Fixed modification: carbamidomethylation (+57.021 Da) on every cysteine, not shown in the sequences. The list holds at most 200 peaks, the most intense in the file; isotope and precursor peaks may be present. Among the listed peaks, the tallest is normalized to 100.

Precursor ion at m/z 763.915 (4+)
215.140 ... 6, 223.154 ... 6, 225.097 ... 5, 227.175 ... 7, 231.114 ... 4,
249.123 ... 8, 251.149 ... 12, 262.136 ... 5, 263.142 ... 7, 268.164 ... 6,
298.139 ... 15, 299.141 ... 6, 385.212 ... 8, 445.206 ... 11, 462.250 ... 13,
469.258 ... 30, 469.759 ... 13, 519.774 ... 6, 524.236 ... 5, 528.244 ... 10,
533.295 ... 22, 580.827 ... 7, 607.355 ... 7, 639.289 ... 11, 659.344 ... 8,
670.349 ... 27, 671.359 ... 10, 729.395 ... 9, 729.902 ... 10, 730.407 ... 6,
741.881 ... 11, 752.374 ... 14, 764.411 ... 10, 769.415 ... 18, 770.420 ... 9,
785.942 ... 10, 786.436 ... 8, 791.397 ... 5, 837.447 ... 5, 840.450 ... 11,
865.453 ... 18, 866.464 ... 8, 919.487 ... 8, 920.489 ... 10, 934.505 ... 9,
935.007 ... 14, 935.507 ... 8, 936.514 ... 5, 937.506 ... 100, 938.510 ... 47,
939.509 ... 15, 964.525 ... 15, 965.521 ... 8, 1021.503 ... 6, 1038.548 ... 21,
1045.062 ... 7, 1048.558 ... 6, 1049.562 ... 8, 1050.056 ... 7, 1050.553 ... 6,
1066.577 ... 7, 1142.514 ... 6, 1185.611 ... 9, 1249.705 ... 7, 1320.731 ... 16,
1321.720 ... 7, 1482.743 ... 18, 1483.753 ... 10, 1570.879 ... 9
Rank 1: LLS(+27.99)HCLLVTLAAHLPAEFTPAVHASLDK [likely, 70%]; else (+27.99)-LLSHCLLVTLAAHLPAEFTPAVHASLDK [unlikely, 20%]; else something else [unlikely, 10%]
Positional isomers that this scan does not fully resolve.
Protein: Hemoglobin subunit alpha (HBA1, P69905)
Taxon: Homo sapiens
What each peak is, taking the likeliest candidate:
mz,ion
215.140,TL internal
223.154,HL-CO internal
227.175,b2
249.123,FT internal
251.149,HL internal
262.136,y2
268.164,PAV internal
298.139,PAE internal
299.141,PAE internal+i
385.212,y7^2
445.206,PAEF internal
462.250,y4
469.258,y9^2
469.759,y9^2+i
519.774,y10^2
533.295,y5
580.827,b10-H2O^2
639.289,b5
670.349,y6
729.395,b13^2
729.902,b13^2+i
730.407,b13^2+2i
741.881,y14^2
752.374,b6
769.415,y7
770.420,y7+i
785.942,b14^2
840.450,y8
865.453,b7
866.464,b7+i
919.487,y9-H2O
920.489,y9-NH3
934.505,b17^2
935.007,b17^2+i
935.507,b17^2+2i
937.506,y9
938.510,y9+i
939.509,y9+2i
964.525,b8
965.521,b8+i
1038.548,y10
1045.062,y20^2
1049.562,b19-H2O^2
1050.056,b19-H2O^2+i
1050.553,b19-H2O^2+2i
1185.611,y11
1249.705,b11
1320.731,b12
1482.743,y14
1483.753,y14+i
1570.879,b14

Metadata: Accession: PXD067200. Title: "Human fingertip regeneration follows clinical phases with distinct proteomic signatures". This one is from Homo sapiens. Conditions of this sample: material: wound fluid; clinical group: fingertip amputation wound; treatment: silicone finger cap. Proteolytic enzyme: trypsin. The data come from Q Exactive HF.